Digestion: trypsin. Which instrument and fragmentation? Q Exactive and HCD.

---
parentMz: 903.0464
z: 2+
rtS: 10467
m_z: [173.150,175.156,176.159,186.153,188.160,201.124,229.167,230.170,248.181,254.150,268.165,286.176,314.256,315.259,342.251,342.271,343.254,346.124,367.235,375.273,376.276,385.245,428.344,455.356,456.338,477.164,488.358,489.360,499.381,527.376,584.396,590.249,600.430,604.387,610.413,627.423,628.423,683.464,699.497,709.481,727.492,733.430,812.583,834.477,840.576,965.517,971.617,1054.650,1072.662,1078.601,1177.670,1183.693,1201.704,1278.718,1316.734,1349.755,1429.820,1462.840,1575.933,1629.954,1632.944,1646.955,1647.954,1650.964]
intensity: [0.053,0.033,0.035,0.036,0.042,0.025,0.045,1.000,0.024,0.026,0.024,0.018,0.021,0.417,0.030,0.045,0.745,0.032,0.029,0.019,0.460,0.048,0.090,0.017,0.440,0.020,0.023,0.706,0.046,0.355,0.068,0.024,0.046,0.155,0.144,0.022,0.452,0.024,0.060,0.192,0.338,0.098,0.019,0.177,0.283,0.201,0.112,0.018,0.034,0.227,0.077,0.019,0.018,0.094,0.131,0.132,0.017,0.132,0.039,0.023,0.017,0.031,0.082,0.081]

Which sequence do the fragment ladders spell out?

The precursor ion at m/z 903.0464 carries charge 2+, so its neutral mass is 1804.078 Da.

y ladder, starting at 19.018 for water plus a proton, read from the C-terminus:
y1 376.276: +357.258 = K(+229.16)
y2 489.360: +113.084 = L/I
y3 604.387: +115.027 = D
y4 733.430: +129.043 = E
y5 834.477: +101.047 = T
y6 965.517: +131.040 = M
y7 1078.601: +113.084 = L/I
y8 1177.670: +99.069 = V
y9 1278.718: +101.048 = T
y10 1349.755: +71.037 = A
y11 1462.840: +113.085 = L/I
Remainder from the last y ion to MH+: 342.25 = L/I with the terminal +229.16

The b ions, taken from the N-terminus, build up from a proton (1.007):
b1 343.254: +342.247 = L/I with the terminal +229.16
b2 456.338: +113.084 = L/I
b3 527.376: +71.038 = A
b4 628.423: +101.047 = T
b5 727.492: +99.069 = V
b6 840.576: +113.084 = L/I
b7 971.617: +131.041 = M
b8 1072.662: +101.045 = T
b9 1201.704: +129.042 = E
b10 1316.734: +115.030 = D
b11 1429.820: +113.086 = L/I
Delta (MH+ - H2O - last b): 357.25 = K(+229.16)

The spectrum is assigned to [+229.1629]-IIATVLMTEDIK[+229.1629], calculated mass 1804.079 Da. These steps cannot tell L from I.

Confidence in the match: very high, 99%
Peak annotations: 376.276 is y(1) +K[+229.1629] | 489.360 is y(2) +I | 604.387 is y(3) +D | 733.430 is y(4) +E | 834.477 is y(5) +T | 965.517 is y(6) +M | 1078.601 is y(7) +L | 1177.670 is y(8) +V | 1278.718 is y(9) +T | 1349.755 is y(10) +A | 1462.840 is y(11) +I | 343.254 is b(1) +[+229.1629]-I | 456.338 is b(2) +I | 527.376 is b(3) +A | 628.423 is b(4) +T | 727.492 is b(5) +V | 840.576 is b(6) +L | 971.617 is b(7) +M | 1072.662 is b(8) +T | 1201.704 is b(9) +E | 1316.734 is b(10) +D | 1429.820 is b(11) +I | 610.413 is b(4)-H2O | 709.481 is b(5)-H2O | 1054.650 is b(8)-H2O | 1183.693 is b(9)-H2O | 315.259 is a(1) | 428.344 is a(2) | 499.381 is a(3) | 600.430 is a(4) | 699.497 is a(5) | 812.583 is a(6) | 201.124 is int. TV | 268.165 is int. IAT-H2O | 286.176 is int. IAT | 346.124 is int. TED | 385.245 is int. IATV | 477.164 is int. MTED | 230.170 is whole tag